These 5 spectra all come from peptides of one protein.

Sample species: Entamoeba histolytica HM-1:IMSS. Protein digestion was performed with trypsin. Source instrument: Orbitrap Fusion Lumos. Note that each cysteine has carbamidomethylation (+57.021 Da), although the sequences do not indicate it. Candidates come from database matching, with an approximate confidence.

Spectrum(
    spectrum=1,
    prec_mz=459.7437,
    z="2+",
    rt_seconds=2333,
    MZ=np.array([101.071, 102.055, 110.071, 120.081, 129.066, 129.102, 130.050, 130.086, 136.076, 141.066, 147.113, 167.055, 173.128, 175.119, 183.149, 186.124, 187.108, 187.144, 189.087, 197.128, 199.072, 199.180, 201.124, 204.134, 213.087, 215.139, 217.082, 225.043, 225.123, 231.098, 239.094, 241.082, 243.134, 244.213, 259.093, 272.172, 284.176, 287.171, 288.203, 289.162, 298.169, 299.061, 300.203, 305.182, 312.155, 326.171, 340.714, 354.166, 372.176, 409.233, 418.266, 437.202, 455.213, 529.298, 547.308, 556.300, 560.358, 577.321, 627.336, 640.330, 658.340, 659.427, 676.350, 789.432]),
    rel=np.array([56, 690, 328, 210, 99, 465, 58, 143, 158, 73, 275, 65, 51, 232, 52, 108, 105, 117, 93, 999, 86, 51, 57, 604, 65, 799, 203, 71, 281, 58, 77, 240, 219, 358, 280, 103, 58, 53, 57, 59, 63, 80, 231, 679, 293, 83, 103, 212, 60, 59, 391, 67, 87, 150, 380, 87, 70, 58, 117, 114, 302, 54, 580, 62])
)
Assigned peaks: 147.113 is y1 | 204.134 is y2 | 305.182 is y3 | 418.266 is y4 | 547.308 is y5 | 676.350 is y6 | 789.432 is y7 | 243.134 is b2 | 372.176 is b3 | 129.102 is y1-H2O | 130.086 is y1-NH3 | 186.124 is y2-H2O | 187.108 is y2-NH3 | 287.171 is y3-H2O | 201.124 is y4-NH3^2 | 529.298 is y5-H2O | 658.340 is y6-H2O | 225.123 is b2-H2O | 354.166 is b3-H2O | 102.055 is a1 | 215.139 is a2 | 231.098 is internal EE-CO | 241.082 is internal EE-H2O | 259.093 is internal EE
Best candidate: ELEELTGK
Match probability: 0.99
Next best: -

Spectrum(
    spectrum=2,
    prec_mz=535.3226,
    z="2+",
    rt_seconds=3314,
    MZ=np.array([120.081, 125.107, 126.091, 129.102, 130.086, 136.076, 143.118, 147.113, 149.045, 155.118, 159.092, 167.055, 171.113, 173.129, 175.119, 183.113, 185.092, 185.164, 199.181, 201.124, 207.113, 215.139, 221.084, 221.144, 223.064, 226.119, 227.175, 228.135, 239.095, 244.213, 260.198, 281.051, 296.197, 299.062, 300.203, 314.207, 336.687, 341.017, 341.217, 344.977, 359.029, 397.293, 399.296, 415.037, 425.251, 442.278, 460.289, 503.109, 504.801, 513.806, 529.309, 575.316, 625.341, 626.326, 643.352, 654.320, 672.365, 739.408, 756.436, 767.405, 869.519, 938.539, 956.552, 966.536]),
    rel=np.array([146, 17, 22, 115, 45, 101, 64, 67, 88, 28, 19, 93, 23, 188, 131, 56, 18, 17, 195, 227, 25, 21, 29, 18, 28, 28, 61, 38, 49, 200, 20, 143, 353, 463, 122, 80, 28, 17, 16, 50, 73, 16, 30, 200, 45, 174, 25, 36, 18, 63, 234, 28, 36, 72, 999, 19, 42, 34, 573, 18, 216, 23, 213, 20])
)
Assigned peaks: 175.119 is y1 | 442.278 is y4 | 529.309 is y5 | 643.352 is y6 | 756.436 is y7 | 869.519 is y8 | 956.552 is y9 | 201.124 is b2 | 314.207 is b3 | 425.251 is y4-NH3 | 625.341 is y6-H2O | 626.326 is y6-NH3 | 739.408 is y7-NH3 | 938.539 is y9-H2O | 183.113 is b2-H2O | 296.197 is b3-H2O | 173.129 is a2 | 143.118 is internal AV-CO | 171.113 is internal AV | 185.092 is internal SP | 199.181 is internal LI-CO | 227.175 is internal LI | 228.135 is internal IN | 341.217 is internal LIN
Best candidate: LSLINSPAVR
Match probability: 0.99
Next best: -

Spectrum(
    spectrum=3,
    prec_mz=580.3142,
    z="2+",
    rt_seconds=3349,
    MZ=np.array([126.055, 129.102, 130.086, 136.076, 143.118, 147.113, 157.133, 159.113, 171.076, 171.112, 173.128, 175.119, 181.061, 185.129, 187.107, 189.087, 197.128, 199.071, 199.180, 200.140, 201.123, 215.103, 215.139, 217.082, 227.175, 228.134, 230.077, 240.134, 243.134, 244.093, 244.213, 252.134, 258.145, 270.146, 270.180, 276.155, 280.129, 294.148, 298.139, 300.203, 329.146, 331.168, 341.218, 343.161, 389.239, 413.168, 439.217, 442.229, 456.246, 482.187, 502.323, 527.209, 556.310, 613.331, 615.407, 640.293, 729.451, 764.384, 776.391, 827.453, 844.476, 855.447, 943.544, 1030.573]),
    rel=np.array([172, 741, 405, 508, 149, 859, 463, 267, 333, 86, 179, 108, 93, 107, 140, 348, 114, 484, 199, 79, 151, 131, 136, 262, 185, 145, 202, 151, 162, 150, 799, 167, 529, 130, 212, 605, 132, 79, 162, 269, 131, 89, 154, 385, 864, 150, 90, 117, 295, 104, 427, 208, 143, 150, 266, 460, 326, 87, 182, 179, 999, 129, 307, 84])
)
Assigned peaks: 147.113 is y1 | 276.155 is y2 | 389.239 is y3 | 502.323 is y4 | 615.407 is y5 | 729.451 is y6 | 844.476 is y7 | 943.544 is y8 | 1030.573 is y9 | 217.082 is b2 | 129.102 is y1-H2O | 130.086 is y1-NH3 | 258.145 is y2-H2O | 827.453 is y7-NH3 | 199.071 is b2-H2O | 298.139 is b3-H2O | 413.168 is b4-H2O | 527.209 is b5-H2O | 640.293 is b6-H2O | 189.087 is a2 | 159.113 is internal SV-CO | 187.107 is internal SV | 199.180 is internal LI-CO | 200.140 is internal NL-CO | 215.103 is internal VD | 215.139 is internal IE-CO | 227.175 is internal LI | 228.134 is internal NL | 230.077 is internal DN | 243.134 is internal IE | 329.146 is internal VDN | 341.218 is internal NLI | 343.161 is internal DNL | 442.229 is internal VDNL | 456.246 is internal DNLI
Best candidate: ESVDNLIIEK
Match probability: 0.99
Next best: -

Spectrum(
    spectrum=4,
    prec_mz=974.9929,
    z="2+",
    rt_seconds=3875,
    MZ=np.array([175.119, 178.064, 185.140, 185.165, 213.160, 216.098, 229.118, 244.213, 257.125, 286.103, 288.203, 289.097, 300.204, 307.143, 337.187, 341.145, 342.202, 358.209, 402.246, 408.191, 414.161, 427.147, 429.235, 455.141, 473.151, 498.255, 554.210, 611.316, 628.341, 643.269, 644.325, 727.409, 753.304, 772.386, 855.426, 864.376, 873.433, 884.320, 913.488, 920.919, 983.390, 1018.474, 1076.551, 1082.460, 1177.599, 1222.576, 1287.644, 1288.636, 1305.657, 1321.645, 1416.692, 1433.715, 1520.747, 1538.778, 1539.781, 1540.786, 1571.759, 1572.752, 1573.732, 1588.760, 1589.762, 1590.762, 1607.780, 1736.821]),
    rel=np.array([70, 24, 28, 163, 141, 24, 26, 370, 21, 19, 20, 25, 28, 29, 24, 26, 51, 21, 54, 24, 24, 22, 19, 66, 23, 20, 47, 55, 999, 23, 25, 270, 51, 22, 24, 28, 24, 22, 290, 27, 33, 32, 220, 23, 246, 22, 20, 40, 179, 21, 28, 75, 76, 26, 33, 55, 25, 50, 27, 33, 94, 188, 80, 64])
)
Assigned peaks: 175.119 is y1 | 288.203 is y2 | 402.246 is y3 | 628.341 is y5 | 727.409 is y6 | 913.488 is y7 | 1076.551 is y8 | 1177.599 is y9 | 1305.657 is y10 | 1433.715 is y11 | 1520.747 is y12 | 1607.780 is y13 | 1736.821 is y14 | 213.160 is b2 | 342.202 is b3 | 429.235 is b4 | 644.325 is b6 | 772.386 is b7 | 873.433 is b8 | 1222.576 is b10 | 1321.645 is b11 | 611.316 is y5-NH3 | 1287.644 is y10-H2O | 1288.636 is y10-NH3 | 1416.692 is y11-NH3 | 1589.762 is y13-H2O | 1590.762 is y13-NH3 | 498.255 is b5-H2O | 855.426 is b8-H2O | 185.165 is a2 | 216.098 is internal SQ | 229.118 is internal VE | 257.125 is internal QQ | 341.145 is internal PEN
Best candidate: LVESSQQTYWVPENIR
Match probability: 0.99
Next best: -

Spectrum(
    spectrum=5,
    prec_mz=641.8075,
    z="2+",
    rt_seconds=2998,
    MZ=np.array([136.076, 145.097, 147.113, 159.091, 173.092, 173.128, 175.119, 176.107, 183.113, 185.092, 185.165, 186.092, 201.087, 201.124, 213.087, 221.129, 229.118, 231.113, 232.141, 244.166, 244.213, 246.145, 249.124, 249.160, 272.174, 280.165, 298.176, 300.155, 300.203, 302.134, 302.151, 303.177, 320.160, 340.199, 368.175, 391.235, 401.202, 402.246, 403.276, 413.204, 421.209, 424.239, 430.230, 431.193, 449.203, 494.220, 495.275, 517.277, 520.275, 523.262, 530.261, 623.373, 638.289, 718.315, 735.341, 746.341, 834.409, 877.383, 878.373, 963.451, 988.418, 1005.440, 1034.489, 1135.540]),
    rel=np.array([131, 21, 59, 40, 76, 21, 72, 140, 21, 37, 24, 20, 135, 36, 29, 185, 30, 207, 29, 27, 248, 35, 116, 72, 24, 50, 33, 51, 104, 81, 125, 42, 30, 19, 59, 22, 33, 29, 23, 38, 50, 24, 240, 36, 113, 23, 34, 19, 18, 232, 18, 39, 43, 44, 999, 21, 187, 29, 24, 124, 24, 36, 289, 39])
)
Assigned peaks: 175.119 is y1 | 232.141 is y2 | 523.262 is y4 | 638.289 is y5 | 735.341 is y6 | 368.175 is y6^2 | 834.409 is y7 | 963.451 is y8 | 1034.489 is y9 | 1135.540 is y10 | 249.124 is b2 | 320.160 is b3 | 449.203 is b4 | 718.315 is y6-NH3 | 231.113 is b2-H2O | 302.151 is b3-H2O | 431.193 is b4-H2O | 530.261 is b5-H2O | 221.129 is a2 | 421.209 is a4 | 145.097 is internal TA-CO | 173.092 is internal TA | 185.092 is internal PD-CO | 201.087 is internal AE | 201.124 is internal EV-CO | 213.087 is internal PD | 229.118 is internal EV | 300.155 is internal AEV | 302.134 is internal TAE | 401.202 is internal TAEV | 136.076 is imm Y
Best candidate: FTAEVPDYQGR
Match probability: 0.99
Next best: -

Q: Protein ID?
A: isoleucine--tRNA ligase (EHI_177660, C4LY19).

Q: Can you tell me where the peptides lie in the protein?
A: FTAEVPDYQGR (357-367), LVESSQQTYWVPENIR (425-440), ELEELTGK (485-492), ESVDNLIIEK (500-509), LSLINSPAVR (622-631).

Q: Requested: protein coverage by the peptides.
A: Coverage 5% (55/1056 residues).